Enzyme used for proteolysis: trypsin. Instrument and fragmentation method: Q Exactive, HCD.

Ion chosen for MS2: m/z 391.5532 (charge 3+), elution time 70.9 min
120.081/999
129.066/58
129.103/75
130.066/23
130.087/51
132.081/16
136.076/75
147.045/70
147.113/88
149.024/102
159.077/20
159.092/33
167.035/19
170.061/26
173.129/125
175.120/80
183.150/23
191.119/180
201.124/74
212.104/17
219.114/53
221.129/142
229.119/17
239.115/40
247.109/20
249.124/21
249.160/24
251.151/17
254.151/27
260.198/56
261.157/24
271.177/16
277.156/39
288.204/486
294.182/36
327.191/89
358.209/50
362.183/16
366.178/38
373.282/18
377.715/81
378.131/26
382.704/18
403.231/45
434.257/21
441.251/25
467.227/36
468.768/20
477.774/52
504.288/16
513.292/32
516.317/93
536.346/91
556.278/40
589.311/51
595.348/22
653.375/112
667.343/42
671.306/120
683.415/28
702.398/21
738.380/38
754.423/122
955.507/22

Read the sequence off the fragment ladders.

The uncharged mass of the precursor at m/z 391.5532 (3+) is 1171.638 Da.

We read the y series from the C-terminus, starting from water plus a proton (19.018):
y1 175.120: +156.102 = R
y2 288.204: +113.084 = L/I
y3 403.231: +115.027 = D
y4 516.317: +113.086 = L/I
y5 653.375: +137.058 = H
y6 754.423: +101.048 = T
Last y -> MH+ (whole peptide): 418.22 = unidentified residues

These steps get as far as <gap 418.22>THLDLR, leaving the gaps open. Any L could be I.

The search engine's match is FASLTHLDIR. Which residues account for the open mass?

418.22 = FASL (calculated 418.222)
Peptide mass: 1171.635 Da (calculated).

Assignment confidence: confident, 99%
Assigned peaks:
175.12: y1
288.20: y2
403.23: y3
516.32: y4
653.38: y5
327.19: y5++
754.42: y6
377.72: y6++
434.26: y7++
477.77: y8++
513.29: y9++
219.11: b2
271.18: y2-NH3
468.77: y8-H2O++
504.29: y9-H2O++
191.12: a2
159.08: int. AS
173.13: int. SL-CO
201.12: int. SL
229.12: int. LD
239.12: int. TH
251.15: int. HL
366.18: int. HLD
467.23: int. THLD
120.08: imm. F